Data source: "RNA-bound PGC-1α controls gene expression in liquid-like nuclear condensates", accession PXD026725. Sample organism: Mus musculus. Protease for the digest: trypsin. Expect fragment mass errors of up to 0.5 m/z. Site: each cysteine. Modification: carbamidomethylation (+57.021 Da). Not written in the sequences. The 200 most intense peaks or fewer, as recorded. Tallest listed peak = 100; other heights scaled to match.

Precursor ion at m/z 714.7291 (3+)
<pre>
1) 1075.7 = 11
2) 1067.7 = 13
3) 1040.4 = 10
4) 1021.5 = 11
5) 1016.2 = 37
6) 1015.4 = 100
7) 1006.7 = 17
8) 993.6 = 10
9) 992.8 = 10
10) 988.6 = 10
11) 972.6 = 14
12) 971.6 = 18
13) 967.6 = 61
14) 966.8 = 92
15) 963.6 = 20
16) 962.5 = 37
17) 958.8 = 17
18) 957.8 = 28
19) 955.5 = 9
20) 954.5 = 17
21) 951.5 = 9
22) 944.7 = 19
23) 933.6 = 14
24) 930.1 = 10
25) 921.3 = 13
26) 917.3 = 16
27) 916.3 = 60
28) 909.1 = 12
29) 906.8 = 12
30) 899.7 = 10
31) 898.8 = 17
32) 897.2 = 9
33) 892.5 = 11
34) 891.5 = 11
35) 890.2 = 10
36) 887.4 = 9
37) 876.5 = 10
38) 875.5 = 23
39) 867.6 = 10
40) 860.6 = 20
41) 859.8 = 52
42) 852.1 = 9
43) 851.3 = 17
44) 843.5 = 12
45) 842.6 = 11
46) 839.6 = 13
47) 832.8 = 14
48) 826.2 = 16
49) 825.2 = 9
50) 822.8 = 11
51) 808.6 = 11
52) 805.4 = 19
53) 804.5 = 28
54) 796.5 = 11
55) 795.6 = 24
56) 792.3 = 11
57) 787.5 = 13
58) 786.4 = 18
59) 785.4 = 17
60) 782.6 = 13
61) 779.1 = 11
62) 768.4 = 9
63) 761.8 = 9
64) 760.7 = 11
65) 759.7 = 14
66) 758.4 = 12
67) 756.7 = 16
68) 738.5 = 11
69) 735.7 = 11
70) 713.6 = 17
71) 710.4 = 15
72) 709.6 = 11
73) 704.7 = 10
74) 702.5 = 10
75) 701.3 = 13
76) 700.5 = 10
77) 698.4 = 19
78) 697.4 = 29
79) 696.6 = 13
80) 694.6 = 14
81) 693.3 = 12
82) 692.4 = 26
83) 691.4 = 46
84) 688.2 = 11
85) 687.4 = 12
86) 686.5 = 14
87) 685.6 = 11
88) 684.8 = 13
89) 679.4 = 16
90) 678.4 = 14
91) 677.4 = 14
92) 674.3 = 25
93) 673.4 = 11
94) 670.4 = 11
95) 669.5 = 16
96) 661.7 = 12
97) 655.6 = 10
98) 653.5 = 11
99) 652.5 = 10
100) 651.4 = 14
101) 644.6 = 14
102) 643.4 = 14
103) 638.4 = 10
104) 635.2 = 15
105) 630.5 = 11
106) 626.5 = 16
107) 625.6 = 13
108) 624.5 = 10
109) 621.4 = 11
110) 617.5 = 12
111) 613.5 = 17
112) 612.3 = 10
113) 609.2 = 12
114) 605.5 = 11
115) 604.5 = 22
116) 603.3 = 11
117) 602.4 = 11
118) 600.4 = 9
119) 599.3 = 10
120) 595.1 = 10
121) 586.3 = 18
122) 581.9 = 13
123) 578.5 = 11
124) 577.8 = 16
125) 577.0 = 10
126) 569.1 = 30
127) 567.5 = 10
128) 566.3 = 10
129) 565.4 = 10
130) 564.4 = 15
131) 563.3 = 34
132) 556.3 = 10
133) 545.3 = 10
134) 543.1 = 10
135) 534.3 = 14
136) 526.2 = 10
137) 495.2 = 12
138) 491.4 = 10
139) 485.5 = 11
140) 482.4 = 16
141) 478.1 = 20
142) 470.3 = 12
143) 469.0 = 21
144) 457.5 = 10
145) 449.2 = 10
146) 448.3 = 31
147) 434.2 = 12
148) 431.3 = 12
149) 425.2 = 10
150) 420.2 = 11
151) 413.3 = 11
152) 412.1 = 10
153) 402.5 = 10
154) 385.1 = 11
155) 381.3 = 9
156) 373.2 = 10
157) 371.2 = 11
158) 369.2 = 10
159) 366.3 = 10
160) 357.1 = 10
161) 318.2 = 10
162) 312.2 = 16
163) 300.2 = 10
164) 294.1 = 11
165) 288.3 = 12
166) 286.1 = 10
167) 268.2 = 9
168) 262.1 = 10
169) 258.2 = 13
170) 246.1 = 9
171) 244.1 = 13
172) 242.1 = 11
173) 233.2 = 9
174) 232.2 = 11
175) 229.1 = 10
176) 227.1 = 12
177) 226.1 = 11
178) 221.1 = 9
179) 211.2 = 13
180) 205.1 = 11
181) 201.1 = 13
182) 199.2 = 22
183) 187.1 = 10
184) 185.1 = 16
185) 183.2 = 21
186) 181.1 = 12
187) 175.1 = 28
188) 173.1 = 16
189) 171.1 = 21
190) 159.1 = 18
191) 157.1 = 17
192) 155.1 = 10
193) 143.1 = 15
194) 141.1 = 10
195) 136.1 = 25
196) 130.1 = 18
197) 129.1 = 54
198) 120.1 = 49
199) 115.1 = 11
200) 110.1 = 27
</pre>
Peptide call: IPTLQTRGLSLSALQDLCR, secure
Mods: only the fixed ones | Formula: C91H160N28O29S | Mass error: +1.3 ppm | Intensity explained: 23% | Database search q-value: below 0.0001 | Protein match: Troponin I, slow skeletal muscle (Tnni1, Q9WUZ5) | Protein positions: 49-67 | Species: Mus musculus | Observed mass: 2141.165 Da
Annotated peaks: y1+ (175.1), a2+ (183.2), b2+ (211.2), b3+ (312.2), y3+ (448.3), y3+ isotope (449.2), y4+ (563.3), y4+ isotope (564.4), y10++ or b11-H2O++ (581.9), y5+ (691.4), y5+ isotope (692.4), y14++ (795.6), y6+ (804.5), y15++ (859.8), b8+ (867.6), y7+ (875.5), y7+ isotope (876.5), y16++ (916.3), y8+ (962.5), y8+ isotope (963.6), y17++ (966.8), y18++ (1015.4), b10+ (1067.7), y9+ (1075.7)